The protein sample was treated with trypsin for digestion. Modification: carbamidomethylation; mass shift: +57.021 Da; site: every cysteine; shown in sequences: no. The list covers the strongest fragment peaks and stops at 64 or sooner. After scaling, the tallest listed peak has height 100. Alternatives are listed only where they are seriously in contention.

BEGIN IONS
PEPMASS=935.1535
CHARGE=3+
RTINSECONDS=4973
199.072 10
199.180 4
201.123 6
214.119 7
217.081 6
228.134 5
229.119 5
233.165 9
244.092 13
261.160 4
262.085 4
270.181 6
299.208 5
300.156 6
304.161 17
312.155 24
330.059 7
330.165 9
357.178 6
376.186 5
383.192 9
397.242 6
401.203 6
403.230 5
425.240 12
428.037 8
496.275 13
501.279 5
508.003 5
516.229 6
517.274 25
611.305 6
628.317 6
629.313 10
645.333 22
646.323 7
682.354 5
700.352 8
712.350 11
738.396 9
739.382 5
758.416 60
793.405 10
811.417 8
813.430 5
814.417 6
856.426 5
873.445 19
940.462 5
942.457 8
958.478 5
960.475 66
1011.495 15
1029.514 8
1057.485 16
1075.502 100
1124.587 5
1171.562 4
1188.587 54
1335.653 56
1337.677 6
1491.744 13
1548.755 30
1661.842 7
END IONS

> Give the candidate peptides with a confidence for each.
ESILADTVEALIGGVFLDSDIQNVER
Chance of being right: 99%

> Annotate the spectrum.
- b2-H2O, 199.072
- int(SI), 201.123
- int(NV), 214.119
- b2, 217.081
- int(IGG), 228.134
- int(VE), 229.119
- int(FL-CO), 233.165
- int(FL), 261.160
- int(LAD), 300.156
- y2, 304.161
- b3-H2O, 312.155
- b3, 330.165
- int(DIQ), 357.178
- int(FLD), 376.186
- int(LADT), 401.203
- y3, 403.230
- b4-H2O, 425.240
- b5-H2O, 496.275
- y4, 517.274
- b6-H2O, 611.305
- b6, 629.313
- y5, 645.333
- b7-H2O, 712.350
- y6, 758.416
- b8-H2O, 811.417
- y7-NH3, 856.426
- y7, 873.445
- b9-H2O, 940.462
- y8-H2O, 942.457
- b9, 958.478
- y8, 960.475
- b10-H2O, 1011.495
- b10, 1029.514
- y9-H2O, 1057.485
- y9, 1075.502
- b11-H2O, 1124.587
- y10-NH3, 1171.562
- y10, 1188.587
- y11, 1335.653
- y13, 1491.744
- y14, 1548.755
- y15, 1661.842

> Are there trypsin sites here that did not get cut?
There are none.

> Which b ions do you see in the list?
b2, b3, b6, b9 and b10.

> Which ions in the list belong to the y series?
y2, y3, y4, y5, y6, y7, y8, y9, y10, y11, y13, y14 and y15.